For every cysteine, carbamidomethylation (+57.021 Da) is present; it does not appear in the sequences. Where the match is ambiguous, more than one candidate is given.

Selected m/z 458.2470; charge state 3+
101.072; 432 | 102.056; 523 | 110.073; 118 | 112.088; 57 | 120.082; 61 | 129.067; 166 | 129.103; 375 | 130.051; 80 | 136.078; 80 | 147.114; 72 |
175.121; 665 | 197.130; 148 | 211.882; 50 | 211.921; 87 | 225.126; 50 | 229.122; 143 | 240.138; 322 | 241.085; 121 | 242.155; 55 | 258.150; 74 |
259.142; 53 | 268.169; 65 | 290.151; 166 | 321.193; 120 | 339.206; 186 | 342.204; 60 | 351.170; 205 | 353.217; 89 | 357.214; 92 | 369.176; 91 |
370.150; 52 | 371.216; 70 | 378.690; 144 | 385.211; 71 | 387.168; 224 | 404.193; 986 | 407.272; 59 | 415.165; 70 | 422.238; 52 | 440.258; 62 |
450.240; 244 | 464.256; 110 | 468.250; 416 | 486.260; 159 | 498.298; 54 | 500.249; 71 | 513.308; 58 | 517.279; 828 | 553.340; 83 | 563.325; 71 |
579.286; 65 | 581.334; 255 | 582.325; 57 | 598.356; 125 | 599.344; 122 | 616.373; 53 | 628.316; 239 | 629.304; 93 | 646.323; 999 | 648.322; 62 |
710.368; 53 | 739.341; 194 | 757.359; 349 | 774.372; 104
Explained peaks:
mz,ion
175.12,y1 +R
290.15,y2 +D
404.19,y3 +N
517.28,y4 +L
259.14,y4 2+
646.32,y5 +E
774.37,y6 +Q
258.15,b2 +EK
357.21,b3 +V
486.26,b4 +E
599.34,b5 +L
387.17,y3-NH3
500.25,y4-NH3
628.32,y5-H2O
629.30,y5-NH3
757.36,y6-NH3
378.69,y6-H2O 2+
240.14,b2-H2O
339.21,b3-H2O
468.25,b4-H2O
581.33,b5-H2O
582.33,b5-NH3
710.37,b6-NH3
102.06,a1
229.12,int. VE
242.16,int. LQ
342.20,int. VEL
101.07,immonium Q
112.09,immonium R-NH3
Plausible peptides: {"EKVELQELNDR": "almost certain"}
Elemental formula: C57H97N17O22 | Calculated monoisotopic mass: 1371.6994 Da | Mass error: +14.4 ppm | Bond coverage: 9 of 10 | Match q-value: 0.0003 | Precursor neutral mass: 1371.719 Da | Stretches of unproven order: E1-K2

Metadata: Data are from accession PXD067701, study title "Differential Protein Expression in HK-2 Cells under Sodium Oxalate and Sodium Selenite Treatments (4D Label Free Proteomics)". Sample organism: Homo sapiens. The peptides come from proteins digested with trypsin. Which instrument and fragmentation? Q Exactive and HCD.